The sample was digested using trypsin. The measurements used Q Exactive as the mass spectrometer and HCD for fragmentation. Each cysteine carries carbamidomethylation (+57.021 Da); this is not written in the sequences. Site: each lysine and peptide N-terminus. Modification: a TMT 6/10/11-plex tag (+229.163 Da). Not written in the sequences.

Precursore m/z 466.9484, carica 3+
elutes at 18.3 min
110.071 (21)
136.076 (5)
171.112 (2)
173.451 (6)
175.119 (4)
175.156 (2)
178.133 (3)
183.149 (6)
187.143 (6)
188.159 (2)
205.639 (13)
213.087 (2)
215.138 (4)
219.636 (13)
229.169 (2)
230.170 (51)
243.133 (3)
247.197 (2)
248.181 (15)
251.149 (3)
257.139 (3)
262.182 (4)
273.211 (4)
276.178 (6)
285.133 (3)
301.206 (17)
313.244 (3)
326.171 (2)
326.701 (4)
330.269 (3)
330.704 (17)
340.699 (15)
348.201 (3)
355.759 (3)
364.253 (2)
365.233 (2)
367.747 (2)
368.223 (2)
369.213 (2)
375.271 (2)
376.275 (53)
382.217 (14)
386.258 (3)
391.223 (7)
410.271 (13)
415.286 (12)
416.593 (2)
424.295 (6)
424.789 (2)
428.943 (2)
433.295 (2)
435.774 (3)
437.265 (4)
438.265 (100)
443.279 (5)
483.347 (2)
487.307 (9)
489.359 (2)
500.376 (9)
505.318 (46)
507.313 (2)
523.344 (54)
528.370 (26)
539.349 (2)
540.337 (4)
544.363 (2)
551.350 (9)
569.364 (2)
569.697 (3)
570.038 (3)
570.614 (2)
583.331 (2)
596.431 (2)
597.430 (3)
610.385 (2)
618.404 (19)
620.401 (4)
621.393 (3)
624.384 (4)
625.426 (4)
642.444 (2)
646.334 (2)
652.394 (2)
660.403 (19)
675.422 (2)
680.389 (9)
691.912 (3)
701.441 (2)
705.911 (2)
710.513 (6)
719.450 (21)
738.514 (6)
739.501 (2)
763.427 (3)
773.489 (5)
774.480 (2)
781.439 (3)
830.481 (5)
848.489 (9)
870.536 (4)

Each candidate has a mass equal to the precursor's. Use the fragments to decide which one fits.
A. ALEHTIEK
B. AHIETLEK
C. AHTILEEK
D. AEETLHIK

Best fit: B

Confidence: very high
Fragment ions:
110.071 immonium H
187.143 internal TL-CO
215.138 internal TL
219.636 b2^2
230.170 tag ion
243.133 internal IE
251.149 internal HI
273.211 a1
276.178 b3^2
301.206 b1
340.699 b4^2
376.275 y1
382.217 b5-H2O^2
391.223 b5^2
410.271 a2
438.265 b2
487.307 y2-H2O
505.318 y2
551.350 b3
618.404 y3
652.394 a4
680.389 b4
701.441 y4-H2O
719.450 y4
763.427 b5-H2O
781.439 b5
830.481 y5-H2O
848.489 y5